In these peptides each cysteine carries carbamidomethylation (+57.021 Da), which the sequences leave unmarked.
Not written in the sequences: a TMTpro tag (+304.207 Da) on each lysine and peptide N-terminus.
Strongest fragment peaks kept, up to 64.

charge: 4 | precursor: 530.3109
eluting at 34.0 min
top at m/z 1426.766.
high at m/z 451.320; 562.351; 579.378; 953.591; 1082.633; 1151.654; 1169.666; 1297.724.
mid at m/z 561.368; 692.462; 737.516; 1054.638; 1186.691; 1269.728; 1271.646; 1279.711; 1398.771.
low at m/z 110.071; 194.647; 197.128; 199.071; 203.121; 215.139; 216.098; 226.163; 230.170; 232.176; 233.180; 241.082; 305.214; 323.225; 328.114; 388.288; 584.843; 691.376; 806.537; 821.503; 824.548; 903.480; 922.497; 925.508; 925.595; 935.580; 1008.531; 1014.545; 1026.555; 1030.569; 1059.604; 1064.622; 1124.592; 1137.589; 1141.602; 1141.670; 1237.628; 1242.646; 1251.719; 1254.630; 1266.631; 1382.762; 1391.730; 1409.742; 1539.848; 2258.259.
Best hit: KSEESQEIQK (prob. 99%)
Formula: C73[13C]21H159N17[15N]6O30; Calculated monoisotopic mass: 2117.2150 Da; Backbone bonds with an ion: 9 of 9; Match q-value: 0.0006; Source protein: Rho-associated protein kinase 2 (Rock2, Q62868); Position in protein: 438-447; Taxon: Rattus norvegicus; Residues the ladder does not order: none
Ions assigned: [(216.098, "SQ internal"), (226.163, "y1++"), (305.214, "cleaved tag"), (451.320, "y1"), (561.368, "y2-H2O"), (562.351, "y2-NH3"), (579.378, "y2"), (692.462, "y3"), (737.516, "b1"), (806.537, "b2-H2O"), (821.503, "y4"), (824.548, "b2"), (925.595, "a3"), (935.580, "b3-H2O"), (953.591, "b3"), (1054.638, "a4"), (1064.622, "b4-H2O"), (1082.633, "b4"), (1141.670, "a5"), (1151.654, "b5-H2O"), (1169.666, "b5"), (1269.728, "a6"), (1279.711, "b6-H2O"), (1297.724, "b6"), (1398.771, "a7"), (1409.742, "b7-NH3"), (1426.766, "b7"), (1539.848, "b8")]

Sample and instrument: The specimen is from Rattus norvegicus. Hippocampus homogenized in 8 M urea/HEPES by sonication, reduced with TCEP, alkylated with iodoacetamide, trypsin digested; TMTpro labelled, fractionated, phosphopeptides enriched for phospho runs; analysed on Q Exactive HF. Conditions of this sample: material: hippocampus; time: young adult (8 weeks old at start); tmt mix: ethanol gavage and water gavage rats; fraction: 24. The protease here was trypsin. The peptides were measured on Q Exactive HF.